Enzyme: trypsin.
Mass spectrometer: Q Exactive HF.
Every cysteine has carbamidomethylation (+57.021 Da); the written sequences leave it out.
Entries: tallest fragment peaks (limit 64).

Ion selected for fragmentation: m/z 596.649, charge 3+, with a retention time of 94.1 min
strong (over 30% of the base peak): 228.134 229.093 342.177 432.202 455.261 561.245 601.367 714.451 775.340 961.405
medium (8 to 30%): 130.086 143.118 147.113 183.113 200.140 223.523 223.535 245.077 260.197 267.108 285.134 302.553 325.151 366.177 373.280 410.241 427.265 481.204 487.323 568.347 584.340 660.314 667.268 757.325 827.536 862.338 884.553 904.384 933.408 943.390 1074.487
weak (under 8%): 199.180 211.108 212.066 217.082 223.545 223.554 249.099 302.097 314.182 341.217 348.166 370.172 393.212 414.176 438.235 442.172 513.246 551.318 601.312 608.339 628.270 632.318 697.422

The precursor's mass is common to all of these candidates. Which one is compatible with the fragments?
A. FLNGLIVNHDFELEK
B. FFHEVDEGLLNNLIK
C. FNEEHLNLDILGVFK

Pick B, FFHEVDEGLLNNLIK. The matched b and y ions number 1 for A, 16 for B and 1 for C.

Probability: 99%
Peaks accounted for: 130.086 y1-17; 147.113 y1; 200.140 int(LN-28); 217.082 int(DE-28); 228.134 int(LN); 229.093 int(NN); 245.077 int(DE); 249.099 int(HE-18); 260.197 y2; 267.108 int(HE); 285.134 int(FH); 302.097 int(DEG); 341.217 int(LLN); 342.177 int(LNN); 348.166 int(HEV-18); 366.177 int(HEV); 373.280 y3; 414.176 int(FHE); 432.202 b3; 455.261 int(LLNN); 481.204 b8(2+); 487.323 y4; 513.246 int(FHEV); 561.245 b4; 584.340 y5-17; 601.367 y5; 632.318 a5; 660.314 b5; 697.422 y6-17; 714.451 y6; 757.325 b6-18; 775.340 b6; 827.536 y7; 884.553 y8; 904.384 b7; 933.408 a8; 943.390 b8-18; 961.405 b8; 1074.487 b9